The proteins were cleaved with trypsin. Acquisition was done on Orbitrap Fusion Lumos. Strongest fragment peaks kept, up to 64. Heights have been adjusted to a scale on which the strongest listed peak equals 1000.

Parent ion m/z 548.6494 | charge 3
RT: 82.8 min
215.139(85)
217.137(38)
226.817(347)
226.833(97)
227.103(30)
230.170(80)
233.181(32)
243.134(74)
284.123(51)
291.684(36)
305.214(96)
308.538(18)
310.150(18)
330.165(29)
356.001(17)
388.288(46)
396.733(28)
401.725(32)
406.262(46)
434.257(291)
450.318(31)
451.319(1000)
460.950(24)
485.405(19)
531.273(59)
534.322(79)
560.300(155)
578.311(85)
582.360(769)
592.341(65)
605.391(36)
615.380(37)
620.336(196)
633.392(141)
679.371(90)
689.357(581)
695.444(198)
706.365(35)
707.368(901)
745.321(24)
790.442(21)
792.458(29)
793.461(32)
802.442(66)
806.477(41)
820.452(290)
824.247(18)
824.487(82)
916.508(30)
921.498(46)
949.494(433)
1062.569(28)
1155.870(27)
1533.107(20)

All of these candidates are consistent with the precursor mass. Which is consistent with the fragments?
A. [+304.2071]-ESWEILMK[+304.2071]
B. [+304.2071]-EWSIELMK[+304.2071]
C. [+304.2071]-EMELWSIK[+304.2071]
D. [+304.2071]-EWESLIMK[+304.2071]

It's B: [+304.2071]-EWSIELMK[+304.2071].

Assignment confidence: almost certain
Fragment ions:
internal IE-CO	215.14
internal IE	243.13
y2++	291.68
tag ion	305.21
internal SIE	330.17
a1	406.26
b1	434.26
y1	451.32
y2	582.36
a2	592.34
b2	620.34
a3	679.37
b3-H2O	689.36
y3	695.44
b3	707.37
a4	792.46
b4-H2O	802.44
y4-H2O	806.48
b4	820.45
y4	824.49
a5	921.50
b5	949.49
b6	1062.57